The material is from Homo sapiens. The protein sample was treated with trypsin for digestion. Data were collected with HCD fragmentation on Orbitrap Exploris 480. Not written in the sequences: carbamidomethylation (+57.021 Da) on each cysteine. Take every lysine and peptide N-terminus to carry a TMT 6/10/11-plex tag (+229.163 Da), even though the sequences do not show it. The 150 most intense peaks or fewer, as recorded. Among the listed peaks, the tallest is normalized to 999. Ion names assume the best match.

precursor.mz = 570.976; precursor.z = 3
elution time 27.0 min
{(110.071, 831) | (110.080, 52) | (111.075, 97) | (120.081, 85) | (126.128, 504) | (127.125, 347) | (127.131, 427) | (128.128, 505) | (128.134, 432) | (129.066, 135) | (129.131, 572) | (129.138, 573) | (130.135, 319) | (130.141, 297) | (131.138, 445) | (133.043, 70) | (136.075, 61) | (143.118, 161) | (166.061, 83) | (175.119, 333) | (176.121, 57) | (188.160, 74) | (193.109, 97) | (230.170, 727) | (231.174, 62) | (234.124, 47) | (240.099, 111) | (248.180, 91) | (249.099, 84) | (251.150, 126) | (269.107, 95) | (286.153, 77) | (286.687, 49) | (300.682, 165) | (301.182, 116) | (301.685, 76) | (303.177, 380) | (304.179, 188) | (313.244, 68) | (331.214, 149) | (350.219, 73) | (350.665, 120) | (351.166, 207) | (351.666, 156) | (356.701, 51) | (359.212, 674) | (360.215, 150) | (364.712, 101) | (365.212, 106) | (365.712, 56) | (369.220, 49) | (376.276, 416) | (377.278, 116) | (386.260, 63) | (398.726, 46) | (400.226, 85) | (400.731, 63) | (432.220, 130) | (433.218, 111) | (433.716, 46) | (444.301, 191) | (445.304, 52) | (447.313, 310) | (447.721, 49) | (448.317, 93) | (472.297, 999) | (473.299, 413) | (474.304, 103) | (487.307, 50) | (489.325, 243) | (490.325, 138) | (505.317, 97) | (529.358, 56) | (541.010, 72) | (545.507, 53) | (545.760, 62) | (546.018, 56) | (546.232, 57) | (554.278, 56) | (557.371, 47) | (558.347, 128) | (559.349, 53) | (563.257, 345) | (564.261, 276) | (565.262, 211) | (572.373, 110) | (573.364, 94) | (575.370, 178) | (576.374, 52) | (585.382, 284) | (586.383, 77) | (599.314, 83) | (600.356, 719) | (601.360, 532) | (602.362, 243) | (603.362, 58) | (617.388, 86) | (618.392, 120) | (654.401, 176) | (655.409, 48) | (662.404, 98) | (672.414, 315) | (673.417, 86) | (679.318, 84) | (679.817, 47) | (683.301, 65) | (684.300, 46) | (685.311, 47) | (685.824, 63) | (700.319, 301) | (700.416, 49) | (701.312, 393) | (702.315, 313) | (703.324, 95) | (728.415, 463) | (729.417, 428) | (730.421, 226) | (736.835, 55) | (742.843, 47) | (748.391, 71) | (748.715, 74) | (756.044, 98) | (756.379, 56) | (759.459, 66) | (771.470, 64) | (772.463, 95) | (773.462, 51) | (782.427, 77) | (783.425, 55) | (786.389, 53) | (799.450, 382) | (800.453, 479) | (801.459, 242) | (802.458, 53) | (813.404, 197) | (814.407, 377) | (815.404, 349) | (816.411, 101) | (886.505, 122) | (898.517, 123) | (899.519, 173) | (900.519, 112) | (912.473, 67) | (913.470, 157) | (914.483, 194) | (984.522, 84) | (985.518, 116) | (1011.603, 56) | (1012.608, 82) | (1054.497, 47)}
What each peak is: 175.119 [y1 +R], 303.177 [y2 +Q], 432.220 [y3 +E], 563.257 [y4 +M], 700.319 [y5 +H], 350.665 [y5^2+], 813.404 [y6 +L], 912.473 [y7 +V], 359.212 [b1 +E], 472.297 [b2 +L], 600.356 [b3 +Q], 728.415 [b4 +Q], 799.450 [b5 +A], 898.517 [b6 +V], 1011.603 [b7 +L], 286.153 [y2-NH3], 546.232 [y4-NH3], 782.427 [b5-NH3], 331.214 [a1], 444.301 [a2], 700.416 [a4], 251.150 [internal LH], 269.107 [internal HM], 350.219 [internal VLH], 110.071 [imm. H], 230.170 [whole tag], 126.128 [tag reporter], 127.125 [tag reporter], 127.131 [tag reporter], 128.128 [tag reporter], 128.134 [tag reporter], 129.131 [tag reporter], 129.138 [tag reporter], 130.135 [tag reporter], 130.141 [tag reporter], 131.138 [tag reporter], 111.075 [imm. H iso1], 176.121 [y1 iso1], 231.174 [whole tag iso1], 360.215 [b1 iso1], 445.304 [a2 iso1], 473.299 [b2 iso1], 474.304 [b2 iso2], 601.360 [b3 iso1], 602.362 [b3 iso2], 603.362 [b3 iso3], 729.417 [b4 iso1], 730.421 [b4 iso2], 783.425 [b5-NH3 iso1]
Match: ELQQAVLHMEQR
Confidence: very high
Monoisotopic mass: 1709.9086 Da | Bonds covered: 11 of 11 | Measured neutral mass: 1709.906 Da | Residues the ladder does not order: none